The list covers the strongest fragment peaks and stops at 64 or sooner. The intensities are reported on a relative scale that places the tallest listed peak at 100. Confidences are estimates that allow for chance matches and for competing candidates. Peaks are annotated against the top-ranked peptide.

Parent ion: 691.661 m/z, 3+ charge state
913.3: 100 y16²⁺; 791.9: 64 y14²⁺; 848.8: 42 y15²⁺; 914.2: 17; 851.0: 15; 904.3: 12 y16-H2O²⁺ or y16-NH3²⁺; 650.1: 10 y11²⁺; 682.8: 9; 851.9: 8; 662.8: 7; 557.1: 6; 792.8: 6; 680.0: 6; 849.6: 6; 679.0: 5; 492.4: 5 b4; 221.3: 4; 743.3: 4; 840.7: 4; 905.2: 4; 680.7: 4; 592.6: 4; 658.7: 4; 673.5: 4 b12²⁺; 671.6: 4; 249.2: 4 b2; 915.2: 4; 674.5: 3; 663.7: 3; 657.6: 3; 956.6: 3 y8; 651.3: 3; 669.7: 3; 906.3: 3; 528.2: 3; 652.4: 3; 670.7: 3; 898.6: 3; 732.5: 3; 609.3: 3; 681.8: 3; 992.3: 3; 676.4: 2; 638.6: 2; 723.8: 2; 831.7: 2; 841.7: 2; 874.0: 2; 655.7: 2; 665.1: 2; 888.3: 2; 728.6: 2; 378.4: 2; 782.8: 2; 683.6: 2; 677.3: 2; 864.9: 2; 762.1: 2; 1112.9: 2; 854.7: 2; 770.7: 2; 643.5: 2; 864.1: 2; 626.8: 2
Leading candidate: TFENPVSWGVDLASEHER
Posterior probability: 0.99
Elemental formula: C91H133N25O31; Calculated monoisotopic mass: 2071.9599 Da; Backbone bonds with an ion: 6 of 17; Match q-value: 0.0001; Precursor neutral mass: 2071.961 Da; Stretches of unproven order: T1-F2, P5-S7, W8-V10, D11-L12, A13-R18

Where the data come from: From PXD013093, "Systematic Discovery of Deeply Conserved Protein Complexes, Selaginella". Organism(s): Selaginella moellendorffii. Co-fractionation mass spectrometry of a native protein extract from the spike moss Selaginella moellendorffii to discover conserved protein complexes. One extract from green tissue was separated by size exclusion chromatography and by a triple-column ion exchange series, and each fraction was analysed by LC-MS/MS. Digestion protease: trypsin. Acquisition instrument: Orbitrap Fusion Lumos. MS2 resolution: low (0.5 m/z tolerance).